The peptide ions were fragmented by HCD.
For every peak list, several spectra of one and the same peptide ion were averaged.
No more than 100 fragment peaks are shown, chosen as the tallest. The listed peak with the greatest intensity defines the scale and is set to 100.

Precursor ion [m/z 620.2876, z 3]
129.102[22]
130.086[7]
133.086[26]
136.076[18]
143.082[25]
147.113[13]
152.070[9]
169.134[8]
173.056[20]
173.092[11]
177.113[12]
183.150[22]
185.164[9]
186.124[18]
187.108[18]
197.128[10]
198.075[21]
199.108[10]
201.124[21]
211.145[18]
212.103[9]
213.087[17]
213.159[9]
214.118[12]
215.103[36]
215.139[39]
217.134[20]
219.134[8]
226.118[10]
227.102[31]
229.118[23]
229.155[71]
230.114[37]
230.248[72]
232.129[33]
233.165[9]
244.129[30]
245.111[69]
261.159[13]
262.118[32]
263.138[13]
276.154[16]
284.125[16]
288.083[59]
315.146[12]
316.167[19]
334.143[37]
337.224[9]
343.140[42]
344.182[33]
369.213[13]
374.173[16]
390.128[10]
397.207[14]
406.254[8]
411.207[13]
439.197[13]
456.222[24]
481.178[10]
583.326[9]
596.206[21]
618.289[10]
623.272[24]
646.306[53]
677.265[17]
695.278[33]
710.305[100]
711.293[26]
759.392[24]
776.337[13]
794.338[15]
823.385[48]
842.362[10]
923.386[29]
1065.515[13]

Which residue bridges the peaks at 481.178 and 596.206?
Observed difference: 115.028. Matching residue: aspartate (D). Residue mass: 115.027.

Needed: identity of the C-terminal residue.
The residue is lysine (K).

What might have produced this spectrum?
M[Oxidation]SVM[Oxidation]DVVELISAM[Oxidation]EEK
Certainty: 99%

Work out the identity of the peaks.
710.305 y6
646.306 y6-CH4SO
823.385 y7
334.143 b3
695.278 b6
923.386 b8
759.392 y7-CH4SO
623.272 y5
129.102 y1-H2O
596.206 b5
677.265 b6-H2O
276.154 y2
794.338 b7
1065.515 y9
147.113 y1
776.337 b7-H2O
481.178 b4
130.086 y1-NH3

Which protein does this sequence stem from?
Large ribosomal subunit protein bL12 (rplL, P0A7K2), residues 15 to 30.